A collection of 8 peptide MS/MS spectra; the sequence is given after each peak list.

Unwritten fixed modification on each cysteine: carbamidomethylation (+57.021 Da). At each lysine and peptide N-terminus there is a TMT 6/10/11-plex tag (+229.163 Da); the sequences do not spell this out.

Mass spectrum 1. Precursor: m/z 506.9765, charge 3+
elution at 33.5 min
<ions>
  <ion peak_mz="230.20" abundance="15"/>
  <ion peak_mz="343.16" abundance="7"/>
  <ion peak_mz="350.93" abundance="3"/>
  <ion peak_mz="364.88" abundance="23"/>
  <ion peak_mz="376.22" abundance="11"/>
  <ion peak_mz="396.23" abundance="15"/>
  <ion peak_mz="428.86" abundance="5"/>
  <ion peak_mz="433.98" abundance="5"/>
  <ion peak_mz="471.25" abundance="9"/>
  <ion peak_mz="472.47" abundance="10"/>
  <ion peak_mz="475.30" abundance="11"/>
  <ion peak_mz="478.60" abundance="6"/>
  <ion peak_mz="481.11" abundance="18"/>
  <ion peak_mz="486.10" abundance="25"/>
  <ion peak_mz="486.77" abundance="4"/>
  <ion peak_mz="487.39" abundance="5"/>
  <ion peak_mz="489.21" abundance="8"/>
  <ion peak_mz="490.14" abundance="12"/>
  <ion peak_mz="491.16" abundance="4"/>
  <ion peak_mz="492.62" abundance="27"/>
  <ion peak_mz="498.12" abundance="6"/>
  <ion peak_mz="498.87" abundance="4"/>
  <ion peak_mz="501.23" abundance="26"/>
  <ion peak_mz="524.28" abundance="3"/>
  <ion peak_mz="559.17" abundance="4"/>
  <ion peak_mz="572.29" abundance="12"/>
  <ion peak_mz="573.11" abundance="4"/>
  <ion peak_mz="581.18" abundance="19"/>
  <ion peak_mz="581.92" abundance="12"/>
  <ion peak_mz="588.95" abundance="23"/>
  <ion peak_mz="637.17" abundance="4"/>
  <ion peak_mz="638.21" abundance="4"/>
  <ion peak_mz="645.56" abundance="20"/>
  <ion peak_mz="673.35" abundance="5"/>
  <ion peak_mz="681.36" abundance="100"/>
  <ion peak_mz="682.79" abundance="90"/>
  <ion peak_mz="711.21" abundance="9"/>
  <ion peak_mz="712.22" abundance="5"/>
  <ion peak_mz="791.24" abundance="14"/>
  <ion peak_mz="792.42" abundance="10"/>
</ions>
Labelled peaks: 376.22 y1 +K | 490.14 y2 +N | 791.24 y5 +PGF | 396.23 y5++ | 588.95 y8++ +QTR | 343.16 b1 +L | 471.25 b2 +Q | 364.88 b4++ +TR | 572.29 b3 or b8++ | 501.23 parent-H2O+++ | 491.16 y2 13C
Rank 1: LQTRPGFNK, probability 0.99

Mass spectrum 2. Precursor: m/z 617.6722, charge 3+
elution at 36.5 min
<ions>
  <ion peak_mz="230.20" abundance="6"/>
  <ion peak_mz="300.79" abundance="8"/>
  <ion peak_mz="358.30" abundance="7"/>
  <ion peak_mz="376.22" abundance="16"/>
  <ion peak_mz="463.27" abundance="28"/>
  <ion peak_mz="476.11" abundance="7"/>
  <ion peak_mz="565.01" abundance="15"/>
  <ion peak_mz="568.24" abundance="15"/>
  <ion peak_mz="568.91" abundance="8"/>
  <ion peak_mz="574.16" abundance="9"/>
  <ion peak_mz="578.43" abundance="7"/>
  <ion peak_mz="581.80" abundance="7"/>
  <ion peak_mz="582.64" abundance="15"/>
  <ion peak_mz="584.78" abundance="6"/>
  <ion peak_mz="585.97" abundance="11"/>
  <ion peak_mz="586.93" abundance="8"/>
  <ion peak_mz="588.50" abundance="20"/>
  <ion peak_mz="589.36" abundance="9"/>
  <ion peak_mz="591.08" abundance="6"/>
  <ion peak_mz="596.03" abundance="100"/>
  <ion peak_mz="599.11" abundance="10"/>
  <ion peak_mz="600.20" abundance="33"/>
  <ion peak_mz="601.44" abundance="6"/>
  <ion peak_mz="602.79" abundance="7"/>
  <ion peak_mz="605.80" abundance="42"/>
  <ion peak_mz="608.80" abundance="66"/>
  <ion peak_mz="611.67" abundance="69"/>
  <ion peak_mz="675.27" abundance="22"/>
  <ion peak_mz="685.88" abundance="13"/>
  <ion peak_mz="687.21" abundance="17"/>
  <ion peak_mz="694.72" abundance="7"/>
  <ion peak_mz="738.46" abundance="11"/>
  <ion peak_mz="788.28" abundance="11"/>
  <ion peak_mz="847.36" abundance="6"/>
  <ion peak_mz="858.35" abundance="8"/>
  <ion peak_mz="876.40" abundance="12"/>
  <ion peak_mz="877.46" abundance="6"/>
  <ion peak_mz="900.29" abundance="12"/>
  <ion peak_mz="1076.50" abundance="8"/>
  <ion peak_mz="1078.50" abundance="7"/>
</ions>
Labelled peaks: 376.22 y1 +K | 463.27 y2 +S | 600.20 y3 +H | 300.79 y3++ | 687.21 y4 +S | 788.28 y5 +T | 476.11 y6++ +Y | 675.27 b5 | 900.29 b7 +PQ | 582.64 b9++ +YT | 694.72 b11++ +SH | 738.46 b12++ +S | 685.88 b11-H2O++ | 574.16 b9-H2O++ or b9-NH3++ | 588.50 y8++ or b4 | 611.67 parent-H2O+++
Rank 1: SATVSPQYTSHSK, probability 0.99

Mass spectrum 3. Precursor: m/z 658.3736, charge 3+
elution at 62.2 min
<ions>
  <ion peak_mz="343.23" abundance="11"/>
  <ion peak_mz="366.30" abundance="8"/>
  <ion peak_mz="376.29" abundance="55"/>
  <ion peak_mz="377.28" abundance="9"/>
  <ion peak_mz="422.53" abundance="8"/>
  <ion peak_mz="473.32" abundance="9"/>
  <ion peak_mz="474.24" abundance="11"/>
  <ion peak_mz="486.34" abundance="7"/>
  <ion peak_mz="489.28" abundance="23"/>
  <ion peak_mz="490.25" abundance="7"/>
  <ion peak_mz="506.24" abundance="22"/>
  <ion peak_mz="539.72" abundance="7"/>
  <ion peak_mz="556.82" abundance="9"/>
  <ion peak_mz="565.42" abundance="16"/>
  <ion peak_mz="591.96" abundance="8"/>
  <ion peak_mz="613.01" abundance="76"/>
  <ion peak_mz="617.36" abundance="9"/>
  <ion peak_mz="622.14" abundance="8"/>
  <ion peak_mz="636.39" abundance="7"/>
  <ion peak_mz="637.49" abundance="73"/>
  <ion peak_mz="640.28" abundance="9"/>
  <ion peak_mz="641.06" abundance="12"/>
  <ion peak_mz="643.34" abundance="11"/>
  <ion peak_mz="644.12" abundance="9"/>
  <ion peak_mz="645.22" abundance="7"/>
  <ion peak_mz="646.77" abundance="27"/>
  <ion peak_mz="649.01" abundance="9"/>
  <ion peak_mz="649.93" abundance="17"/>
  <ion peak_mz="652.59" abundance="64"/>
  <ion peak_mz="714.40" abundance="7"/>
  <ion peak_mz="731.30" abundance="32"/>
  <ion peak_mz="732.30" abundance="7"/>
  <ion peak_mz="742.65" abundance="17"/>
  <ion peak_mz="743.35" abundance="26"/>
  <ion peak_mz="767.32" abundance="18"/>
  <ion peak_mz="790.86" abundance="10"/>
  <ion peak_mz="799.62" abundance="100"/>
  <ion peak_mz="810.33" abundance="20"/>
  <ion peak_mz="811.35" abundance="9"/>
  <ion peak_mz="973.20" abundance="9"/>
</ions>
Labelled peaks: 376.29 y1 +K | 489.28 y2 +L | 617.36 y3 +Q | 731.30 y4 +N | 366.30 y4++ | 473.32 y6++ +TI | 474.24 b2 +DE | 486.34 b6++ | 565.42 b8++ +GT | 743.35 b11++ +INQ | 799.62 b12++ +L | 714.40 y4-NH3 | 613.01 b9-H2O++ | 622.14 b9++ or y9++ | 652.59 parent-H2O+++ | 377.28 y1 13C | 490.25 y2 13C | 732.30 y4 13C
Rank 1: DEQQLQGTINQLK, probability 0.99

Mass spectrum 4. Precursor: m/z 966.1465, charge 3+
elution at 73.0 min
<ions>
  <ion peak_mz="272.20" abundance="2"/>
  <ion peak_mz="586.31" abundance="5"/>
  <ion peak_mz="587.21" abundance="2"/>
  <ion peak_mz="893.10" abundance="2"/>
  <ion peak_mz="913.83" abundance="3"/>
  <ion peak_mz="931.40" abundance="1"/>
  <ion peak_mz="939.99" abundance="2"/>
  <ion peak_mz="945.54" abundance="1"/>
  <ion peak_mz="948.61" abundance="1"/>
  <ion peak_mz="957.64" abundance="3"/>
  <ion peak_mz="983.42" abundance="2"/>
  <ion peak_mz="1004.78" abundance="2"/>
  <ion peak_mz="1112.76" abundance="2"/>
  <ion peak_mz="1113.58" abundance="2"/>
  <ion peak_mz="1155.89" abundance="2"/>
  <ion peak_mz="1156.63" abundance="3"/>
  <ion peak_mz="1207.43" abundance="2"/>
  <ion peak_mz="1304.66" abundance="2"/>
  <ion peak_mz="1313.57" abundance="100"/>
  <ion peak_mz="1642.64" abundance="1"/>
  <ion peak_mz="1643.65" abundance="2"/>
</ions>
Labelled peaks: 272.20 y2 +PR | 893.10 y16++ | 957.64 y17++ +E | 586.31 b3 +QLD | 983.42 b8 | 1313.57 b23++ | 587.21 b3 13C
Rank 1: QLDGGPADESGPRPVQYVESTPDPR, probability 0.90

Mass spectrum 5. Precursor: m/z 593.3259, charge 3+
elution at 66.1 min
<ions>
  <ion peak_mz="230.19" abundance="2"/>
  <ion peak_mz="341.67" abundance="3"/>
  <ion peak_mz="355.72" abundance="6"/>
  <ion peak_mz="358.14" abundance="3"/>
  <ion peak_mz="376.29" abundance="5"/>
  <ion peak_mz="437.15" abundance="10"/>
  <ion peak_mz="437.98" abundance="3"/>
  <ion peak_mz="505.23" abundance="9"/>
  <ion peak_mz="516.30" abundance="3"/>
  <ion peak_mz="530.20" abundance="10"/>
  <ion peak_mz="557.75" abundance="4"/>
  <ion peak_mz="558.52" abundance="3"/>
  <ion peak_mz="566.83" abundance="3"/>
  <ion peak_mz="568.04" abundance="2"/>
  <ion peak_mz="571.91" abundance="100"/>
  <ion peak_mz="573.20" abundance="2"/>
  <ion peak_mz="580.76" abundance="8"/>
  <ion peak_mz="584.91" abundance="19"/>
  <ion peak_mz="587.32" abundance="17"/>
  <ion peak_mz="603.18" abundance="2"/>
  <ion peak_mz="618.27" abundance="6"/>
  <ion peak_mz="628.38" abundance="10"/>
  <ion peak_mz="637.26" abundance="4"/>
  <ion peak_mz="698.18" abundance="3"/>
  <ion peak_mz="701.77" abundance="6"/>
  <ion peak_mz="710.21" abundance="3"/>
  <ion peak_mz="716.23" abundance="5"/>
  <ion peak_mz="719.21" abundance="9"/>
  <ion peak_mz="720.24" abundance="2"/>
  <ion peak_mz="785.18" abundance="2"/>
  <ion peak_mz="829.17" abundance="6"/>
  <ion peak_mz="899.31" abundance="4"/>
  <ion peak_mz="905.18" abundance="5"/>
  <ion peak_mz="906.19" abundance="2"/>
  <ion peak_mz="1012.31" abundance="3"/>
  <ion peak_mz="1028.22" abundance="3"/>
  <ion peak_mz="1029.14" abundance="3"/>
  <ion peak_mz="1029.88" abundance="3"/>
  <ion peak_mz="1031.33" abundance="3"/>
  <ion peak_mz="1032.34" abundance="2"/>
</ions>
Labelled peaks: 376.29 y1 +K | 505.23 y2 +E | 618.27 y3 +L | 719.21 y4 +T | 603.18 y7++ +HYW | 573.20 b4 | 710.21 b5 +H | 355.72 b5++ | 437.15 b6++ +Y | 530.20 b7++ +W | 580.76 b8++ +T | 637.26 b9++ +L | 701.77 b10++ +E | 358.14 y1-H2O | 571.91 b8-H2O++ | 628.38 b9-H2O++ | 587.32 parent-H2O+++ | 720.24 y4 13C
Rank 1: NGATHYWTLEK, probability 0.99

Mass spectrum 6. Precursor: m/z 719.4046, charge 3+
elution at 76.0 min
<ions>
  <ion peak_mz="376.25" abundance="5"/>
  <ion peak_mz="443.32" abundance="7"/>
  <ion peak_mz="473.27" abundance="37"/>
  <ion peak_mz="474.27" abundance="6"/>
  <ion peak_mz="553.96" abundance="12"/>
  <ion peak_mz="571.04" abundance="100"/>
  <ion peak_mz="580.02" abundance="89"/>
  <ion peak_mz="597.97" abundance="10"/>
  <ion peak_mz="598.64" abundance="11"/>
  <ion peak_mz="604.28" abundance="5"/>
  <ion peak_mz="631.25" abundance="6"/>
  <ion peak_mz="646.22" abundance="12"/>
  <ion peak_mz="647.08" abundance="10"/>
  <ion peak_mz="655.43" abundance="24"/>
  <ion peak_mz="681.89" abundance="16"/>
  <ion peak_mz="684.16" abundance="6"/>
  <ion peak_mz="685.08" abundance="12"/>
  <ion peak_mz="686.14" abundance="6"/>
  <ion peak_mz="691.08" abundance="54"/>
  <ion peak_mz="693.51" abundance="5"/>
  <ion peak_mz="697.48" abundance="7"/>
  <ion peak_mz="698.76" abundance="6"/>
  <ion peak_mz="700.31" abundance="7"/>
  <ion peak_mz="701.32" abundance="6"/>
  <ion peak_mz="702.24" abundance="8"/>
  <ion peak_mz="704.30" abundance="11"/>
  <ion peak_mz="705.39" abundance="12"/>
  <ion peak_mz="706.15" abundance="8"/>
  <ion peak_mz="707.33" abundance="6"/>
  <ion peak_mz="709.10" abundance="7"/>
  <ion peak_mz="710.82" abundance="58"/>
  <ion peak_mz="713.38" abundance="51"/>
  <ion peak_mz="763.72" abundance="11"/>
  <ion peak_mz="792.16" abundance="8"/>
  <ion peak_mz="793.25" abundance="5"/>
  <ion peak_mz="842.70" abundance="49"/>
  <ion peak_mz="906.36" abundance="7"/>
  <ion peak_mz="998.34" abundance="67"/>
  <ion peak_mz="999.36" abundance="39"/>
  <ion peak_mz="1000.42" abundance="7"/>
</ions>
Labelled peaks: 376.25 y1 +K | 473.27 y2 +P | 631.25 y4 +GT | 580.02 y9++ | 685.08 y11++ +PL | 998.34 b7 | 646.22 b10++ +PPV | 763.72 b12++ +FS | 792.16 b13++ +G | 842.70 b14++ +T | 655.43 b4-H2O | 710.82 b11-H2O++ | 713.38 parent-H2O+++ | 474.27 y2 13C | 999.36 b7 13C
Rank 1: SQVEDPLPPVFSGTPK, probability 0.90

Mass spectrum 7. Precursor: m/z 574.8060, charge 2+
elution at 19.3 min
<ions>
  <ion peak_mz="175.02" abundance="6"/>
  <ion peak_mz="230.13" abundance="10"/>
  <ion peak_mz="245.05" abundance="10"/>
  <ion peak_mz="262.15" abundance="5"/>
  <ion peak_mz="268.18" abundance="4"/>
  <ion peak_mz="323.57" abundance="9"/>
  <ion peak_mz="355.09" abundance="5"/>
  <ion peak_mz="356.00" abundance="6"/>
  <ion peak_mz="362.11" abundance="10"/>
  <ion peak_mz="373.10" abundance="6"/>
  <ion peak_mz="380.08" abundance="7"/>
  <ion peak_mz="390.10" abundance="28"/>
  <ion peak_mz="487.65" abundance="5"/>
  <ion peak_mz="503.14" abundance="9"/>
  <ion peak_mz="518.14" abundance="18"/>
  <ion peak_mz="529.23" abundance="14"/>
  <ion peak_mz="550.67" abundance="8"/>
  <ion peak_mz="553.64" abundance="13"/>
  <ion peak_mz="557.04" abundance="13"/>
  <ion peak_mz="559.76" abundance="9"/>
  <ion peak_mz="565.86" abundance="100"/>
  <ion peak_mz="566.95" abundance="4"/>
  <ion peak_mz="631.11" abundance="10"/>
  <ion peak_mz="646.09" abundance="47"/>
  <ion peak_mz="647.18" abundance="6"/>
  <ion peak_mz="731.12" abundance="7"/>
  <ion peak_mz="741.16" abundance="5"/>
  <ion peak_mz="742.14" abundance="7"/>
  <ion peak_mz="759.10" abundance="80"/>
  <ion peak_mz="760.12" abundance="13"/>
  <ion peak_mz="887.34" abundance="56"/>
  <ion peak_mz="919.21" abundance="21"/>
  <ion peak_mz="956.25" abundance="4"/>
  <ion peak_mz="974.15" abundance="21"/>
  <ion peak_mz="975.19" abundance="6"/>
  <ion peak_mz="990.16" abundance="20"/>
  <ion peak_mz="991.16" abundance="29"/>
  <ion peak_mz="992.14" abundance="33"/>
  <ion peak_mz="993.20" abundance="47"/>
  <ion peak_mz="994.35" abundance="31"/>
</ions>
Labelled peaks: 175.02 y1 +R | 262.15 y2 +S | 503.14 y4 +LQ | 631.11 y5 +Q | 759.10 y6 +Q | 380.08 y6++ | 518.14 b2 +CQ | 646.09 b3 +Q | 887.34 b5 +LQ | 974.15 b6 +S | 245.05 y2-NH3 | 373.10 y3-NH3 | 956.25 b6-H2O | 362.11 a1 | 390.10 y3 or b1 | 565.86 parent-H2O++ | 647.18 b3 13C | 760.12 y6 13C | 975.19 b6 13C
Rank 1: CQQLQSR, probability 0.99

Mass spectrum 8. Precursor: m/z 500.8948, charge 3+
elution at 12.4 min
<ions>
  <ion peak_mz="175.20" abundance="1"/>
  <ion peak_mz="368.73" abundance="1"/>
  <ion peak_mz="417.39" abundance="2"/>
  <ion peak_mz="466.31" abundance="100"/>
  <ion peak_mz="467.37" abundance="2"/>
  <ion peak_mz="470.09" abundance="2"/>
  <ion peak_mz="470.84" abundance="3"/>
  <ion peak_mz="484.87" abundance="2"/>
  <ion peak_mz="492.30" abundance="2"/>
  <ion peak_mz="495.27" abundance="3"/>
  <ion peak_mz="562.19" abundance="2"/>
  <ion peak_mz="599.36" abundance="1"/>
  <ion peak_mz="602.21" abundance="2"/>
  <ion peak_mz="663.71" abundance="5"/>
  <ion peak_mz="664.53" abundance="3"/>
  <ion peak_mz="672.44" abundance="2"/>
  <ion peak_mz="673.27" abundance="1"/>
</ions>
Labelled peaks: 470.09 y7++ | 663.71 b9++ | 495.27 parent-H2O+++
Rank 1: GCDRDNYSER, probability 0.90

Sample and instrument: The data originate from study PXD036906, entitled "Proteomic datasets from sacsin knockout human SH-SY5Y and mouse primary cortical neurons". The sample is from Mus musculus. Enzyme: trypsin. Note that fragmentation was by CID. Expect fragment mass errors of up to 0.5 m/z.